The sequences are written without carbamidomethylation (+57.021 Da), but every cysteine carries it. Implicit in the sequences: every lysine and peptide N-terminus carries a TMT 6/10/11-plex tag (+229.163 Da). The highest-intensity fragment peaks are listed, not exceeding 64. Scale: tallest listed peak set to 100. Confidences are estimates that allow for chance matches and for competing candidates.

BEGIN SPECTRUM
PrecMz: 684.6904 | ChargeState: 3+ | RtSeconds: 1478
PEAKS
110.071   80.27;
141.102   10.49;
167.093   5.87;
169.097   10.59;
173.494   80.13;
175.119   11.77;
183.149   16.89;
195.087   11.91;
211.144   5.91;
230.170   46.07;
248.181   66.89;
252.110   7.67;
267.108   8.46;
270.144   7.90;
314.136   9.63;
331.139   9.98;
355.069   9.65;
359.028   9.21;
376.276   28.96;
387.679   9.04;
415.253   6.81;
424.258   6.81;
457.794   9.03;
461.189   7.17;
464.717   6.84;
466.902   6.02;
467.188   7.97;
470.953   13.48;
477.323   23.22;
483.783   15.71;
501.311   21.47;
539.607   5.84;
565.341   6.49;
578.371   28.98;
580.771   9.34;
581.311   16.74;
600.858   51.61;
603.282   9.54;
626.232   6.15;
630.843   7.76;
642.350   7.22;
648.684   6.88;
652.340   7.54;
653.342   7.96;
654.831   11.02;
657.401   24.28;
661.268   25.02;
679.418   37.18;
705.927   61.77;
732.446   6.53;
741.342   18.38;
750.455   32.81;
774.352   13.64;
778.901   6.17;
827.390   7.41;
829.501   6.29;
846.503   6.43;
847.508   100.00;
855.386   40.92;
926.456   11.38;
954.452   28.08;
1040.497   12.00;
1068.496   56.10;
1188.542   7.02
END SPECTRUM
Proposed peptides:
* SYTCNVNHPATTTK (0.99)
Theoretical neutral mass: 2051.0512 Da
Precursor mass error: -0.9 ppm
Cleavages seen: 11 of 13
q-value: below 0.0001
Annotated peaks: y(1) +K at 376.276, y(2) +T at 477.323, y(3) +T at 578.371, y(4) +T at 679.418, y(5) +A at 750.455, y(6) +P at 847.508, y(6)²⁺ at 424.258, b(3) +SYT at 581.311, b(4) +C at 741.342, b(5) +N at 855.386, b(6) +V at 954.452, b(7) +N at 1068.496, b(8)²⁺ +H at 603.282, y(5)-H2O at 732.446, y(6)-H2O at 829.501, y(6)-H2O²⁺ at 415.253, y(7)-H2O²⁺ at 483.783, a(5) at 827.390, a(6) at 926.456, a(7) at 1040.497, int(PA-CO) at 141.102, int(PA) at 169.097, int(NH) at 252.110, int(PAT) at 270.144, imm(H) at 110.071, whole tag at 230.170

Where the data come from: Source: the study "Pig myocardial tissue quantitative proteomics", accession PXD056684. Sample from Sus scrofa domesticus. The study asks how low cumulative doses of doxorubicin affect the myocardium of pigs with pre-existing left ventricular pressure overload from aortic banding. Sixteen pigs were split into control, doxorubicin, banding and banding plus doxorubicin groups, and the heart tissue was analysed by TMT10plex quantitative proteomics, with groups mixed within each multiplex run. Proteins were proteolysed with trypsin. Spectra from Orbitrap Fusion, fragmentation method HCD.